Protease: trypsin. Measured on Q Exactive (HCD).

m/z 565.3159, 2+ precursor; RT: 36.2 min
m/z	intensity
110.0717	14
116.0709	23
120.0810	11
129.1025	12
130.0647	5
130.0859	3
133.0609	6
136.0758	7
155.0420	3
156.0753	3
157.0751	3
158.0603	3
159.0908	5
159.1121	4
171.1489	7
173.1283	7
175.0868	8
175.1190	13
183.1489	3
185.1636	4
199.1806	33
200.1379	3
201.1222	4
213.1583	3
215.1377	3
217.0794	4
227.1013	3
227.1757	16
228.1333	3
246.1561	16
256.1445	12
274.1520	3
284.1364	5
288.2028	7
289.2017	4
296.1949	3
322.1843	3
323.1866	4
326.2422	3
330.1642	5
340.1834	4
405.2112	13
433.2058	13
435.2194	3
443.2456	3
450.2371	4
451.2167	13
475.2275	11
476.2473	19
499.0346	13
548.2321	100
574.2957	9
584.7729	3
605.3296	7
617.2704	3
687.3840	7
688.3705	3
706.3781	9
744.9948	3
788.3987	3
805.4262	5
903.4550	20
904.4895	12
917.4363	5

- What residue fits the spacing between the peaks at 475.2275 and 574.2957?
  Difference 99.0682, in line with valine (V) (residue mass 99.0684).

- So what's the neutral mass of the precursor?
  1128.617 Da, where the mass equals 2 times (m/z − 1.00728).

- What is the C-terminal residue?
  Arginine (R)

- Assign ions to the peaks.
  * 175.1190 = y1 +R
* 246.1561 = y2 +A
* 475.2275 = y5 +GGD
* 574.2957 = y6 +V
* 687.3840 = y7 +L
* 903.4550 = y9 +SE
* 227.1757 = b2 +LL
* 296.1949 = b3-H2O
* 199.1806 = a2
* 330.1642 = internal LSE

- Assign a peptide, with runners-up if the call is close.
  LLSELVGGDAR
Match confidence: confident, 99%

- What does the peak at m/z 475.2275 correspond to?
  The ion at m/z 475.2275 is y5, corresponding to the last 5 residues (GGDAR), charge 1+.

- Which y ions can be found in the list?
  y1, y2, y5, y6, y7 and y9.

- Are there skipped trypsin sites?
  No site was missed.